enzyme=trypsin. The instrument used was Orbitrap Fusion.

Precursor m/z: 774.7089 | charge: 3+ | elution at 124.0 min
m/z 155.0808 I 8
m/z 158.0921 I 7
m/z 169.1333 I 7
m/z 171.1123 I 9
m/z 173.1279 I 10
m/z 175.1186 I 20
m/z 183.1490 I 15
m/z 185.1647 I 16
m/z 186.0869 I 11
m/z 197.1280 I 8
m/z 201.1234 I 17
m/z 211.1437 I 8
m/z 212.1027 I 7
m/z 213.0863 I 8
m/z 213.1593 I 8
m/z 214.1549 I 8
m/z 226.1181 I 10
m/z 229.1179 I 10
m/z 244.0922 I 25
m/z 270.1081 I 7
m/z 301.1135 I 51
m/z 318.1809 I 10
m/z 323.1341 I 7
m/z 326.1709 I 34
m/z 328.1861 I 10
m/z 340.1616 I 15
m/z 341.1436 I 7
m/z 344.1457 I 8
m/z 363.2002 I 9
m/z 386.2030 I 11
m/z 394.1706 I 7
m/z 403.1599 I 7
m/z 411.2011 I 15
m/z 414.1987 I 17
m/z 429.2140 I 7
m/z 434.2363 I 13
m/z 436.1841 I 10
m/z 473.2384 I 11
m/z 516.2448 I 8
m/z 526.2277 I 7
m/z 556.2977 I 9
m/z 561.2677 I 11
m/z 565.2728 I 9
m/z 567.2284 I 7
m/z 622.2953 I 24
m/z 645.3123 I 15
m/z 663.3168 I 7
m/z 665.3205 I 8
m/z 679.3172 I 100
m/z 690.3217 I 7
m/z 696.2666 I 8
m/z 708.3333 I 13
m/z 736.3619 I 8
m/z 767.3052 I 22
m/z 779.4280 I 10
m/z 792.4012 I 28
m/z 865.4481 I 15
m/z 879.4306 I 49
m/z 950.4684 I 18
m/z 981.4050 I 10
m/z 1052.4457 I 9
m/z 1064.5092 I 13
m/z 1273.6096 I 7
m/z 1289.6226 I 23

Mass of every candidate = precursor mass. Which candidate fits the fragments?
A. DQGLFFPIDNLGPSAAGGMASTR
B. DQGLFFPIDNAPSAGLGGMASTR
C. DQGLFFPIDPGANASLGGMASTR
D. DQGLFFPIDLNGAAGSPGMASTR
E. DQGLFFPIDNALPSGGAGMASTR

C

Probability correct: 0.99
Ions assigned: 155.0808 is int PG | 158.0921 is y1-NH3 | 171.1123 is int GL | 173.1279 is int SL-CO | 175.1186 is y1 | 183.1490 is int PI-CO | 186.0869 is int QG | 201.1234 is int SL | 211.1437 is int PI | 213.0863 is int DP | 226.1181 is int PGA | 229.1179 is int ID | 244.0922 is b2 | 270.1081 is int DPG | 301.1135 is b3 | 318.1809 is int GLF | 326.1709 is int PID | 340.1616 is y7++ | 341.1436 is int DPGA | 363.2002 is y3 | 386.2030 is a4 | 414.1987 is b4 | 434.2363 is y4 | 473.2384 is int FPID | 561.2677 is b5 | 565.2728 is y5 | 622.2953 is y6 | 645.3123 is y14++ | 679.3172 is y7 | 690.3217 is b6-H2O | 708.3333 is b6 | 736.3619 is y22+++ | 792.4012 is y8 | 879.4306 is y9 | 950.4684 is y10 | 1064.5092 is y11 | 1289.6226 is y14